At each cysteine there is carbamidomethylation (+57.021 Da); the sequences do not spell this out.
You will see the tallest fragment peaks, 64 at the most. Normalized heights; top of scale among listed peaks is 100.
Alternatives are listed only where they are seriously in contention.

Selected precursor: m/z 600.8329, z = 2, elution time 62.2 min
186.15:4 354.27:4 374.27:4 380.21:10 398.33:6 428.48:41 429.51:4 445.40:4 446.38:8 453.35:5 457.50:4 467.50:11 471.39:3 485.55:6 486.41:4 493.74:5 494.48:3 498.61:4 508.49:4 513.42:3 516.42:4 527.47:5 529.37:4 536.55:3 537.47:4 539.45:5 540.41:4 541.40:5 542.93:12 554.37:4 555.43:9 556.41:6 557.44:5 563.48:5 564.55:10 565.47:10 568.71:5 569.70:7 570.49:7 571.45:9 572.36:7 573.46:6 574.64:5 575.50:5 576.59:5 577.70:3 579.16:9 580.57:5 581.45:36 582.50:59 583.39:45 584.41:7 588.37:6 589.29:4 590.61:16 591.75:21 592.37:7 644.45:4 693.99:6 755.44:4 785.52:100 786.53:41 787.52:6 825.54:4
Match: (fo)-TTGKPIEASIR (0.65) / T(fo)TGKPIEASIR (0.20) / something else (0.15)
Source protein: Annexin A6 (ANXA6, P08133)
Species: Homo sapiens
Fragment assignments, assuming the first:
785.52  y7+
786.53  y7+ M+1
591.75  parent-H2O++
446.38  y4+
398.33  b4-H2O+
755.44  b7+
513.42  b5+

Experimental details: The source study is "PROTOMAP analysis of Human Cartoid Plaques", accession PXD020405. The sample was taken from Homo sapiens. Experimental condition: material: carotid atherosclerotic plaque tissue; clinical group: carotid atherosclerosis; method: SDS-PAGE in-gel tryptic digest, label-free LC-MS/MS; fraction: gel band 8. The enzyme used for digestion was trypsin. Fragmentation = CID. Fragment masses are of low resolution, good to about 0.5 m/z.